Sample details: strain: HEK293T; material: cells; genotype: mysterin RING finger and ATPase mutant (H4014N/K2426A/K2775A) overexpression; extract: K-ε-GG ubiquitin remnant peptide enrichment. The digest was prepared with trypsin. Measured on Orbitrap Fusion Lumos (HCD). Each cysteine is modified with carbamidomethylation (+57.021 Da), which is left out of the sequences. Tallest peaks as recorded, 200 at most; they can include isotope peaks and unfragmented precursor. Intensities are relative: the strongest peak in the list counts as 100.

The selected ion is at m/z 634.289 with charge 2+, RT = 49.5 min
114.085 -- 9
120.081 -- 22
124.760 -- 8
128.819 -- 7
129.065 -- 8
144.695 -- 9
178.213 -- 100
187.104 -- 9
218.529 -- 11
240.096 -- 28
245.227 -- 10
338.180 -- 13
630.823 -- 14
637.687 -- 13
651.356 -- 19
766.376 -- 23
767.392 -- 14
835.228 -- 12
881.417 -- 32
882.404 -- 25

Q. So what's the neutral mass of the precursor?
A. 1266.563 Da [(m/z − 1.00728) × 2].

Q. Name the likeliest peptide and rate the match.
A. [Gln->pyro-Glu]-QQFDDAK[GG]YR
Probability correct: 99%

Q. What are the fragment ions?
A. 120.081 imm. F, 240.096 b2, 338.180 y2, 651.356 y4, 766.376 y5, 881.417 y6

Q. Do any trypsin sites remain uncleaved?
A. No, none.

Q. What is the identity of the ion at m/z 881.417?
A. m/z: 881.417 | Ion: y6 | Description: the last 6 residues (DDAKYR), charge 1+